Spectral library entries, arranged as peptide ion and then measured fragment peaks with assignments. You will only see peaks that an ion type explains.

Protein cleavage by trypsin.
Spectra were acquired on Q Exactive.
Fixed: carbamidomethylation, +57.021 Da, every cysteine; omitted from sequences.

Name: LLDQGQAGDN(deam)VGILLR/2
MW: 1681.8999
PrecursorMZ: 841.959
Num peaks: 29
143.118 14 internal-GI-CO
171.113 13 internal-GI
175.119 70 y1
199.181 54 a2
201.124 22 internal-LD-CO
227.176 35 b2
229.118 14 internal-LD
244.093 27 internal-DQ
288.203 20 y2
301.115 11 internal-DQG
342.201 21 b3
357.177 13 internal-LDQ
401.287 30 y3
571.393 30 y5
662.354 5 y13-H2O++
670.462 32 y6
726.379 5 b7
785.490 29 y7
900.515 13 y8
957.538 100 y9
1028.577 90 y10
1138.624 5 y11-H2O
1139.600 11 y11-NH3
1156.635 22 y11
1196.625 10 y12-NH3
1213.655 84 y12
1324.687 10 y13-NH3
1341.710 11 y13
1456.745 21 y14
Posterior probability: 0.95

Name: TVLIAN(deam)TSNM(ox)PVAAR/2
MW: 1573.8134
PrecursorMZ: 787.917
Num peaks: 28
143.118 19 internal-VA-CO
171.112 14 internal-VA
173.128 56 a2
175.119 83 y1
197.128 16 internal-PV
199.180 35 internal-LI-CO
201.123 100 b2
217.081 16 internal-N(deam)T
227.175 19 internal-LI
246.155 13 y2
314.207 65 b3
317.192 6 y3
427.290 7 b4
513.312 17 y5
574.772 5 y11++
575.273 5 y11++ M+1
774.396 5 y7
797.429 5 y8-CH4SO
861.420 6 y8
898.471 24 y9-CH4SO
962.469 14 y9
1013.500 37 y10-CH4SO
1077.498 29 y10
1084.537 52 y11-CH4SO
1148.537 45 y11
1197.623 6 y12-CH4SO
1198.623 7 y12-CH4SO M+1
1261.613 7 y12
Posterior probability: 0.99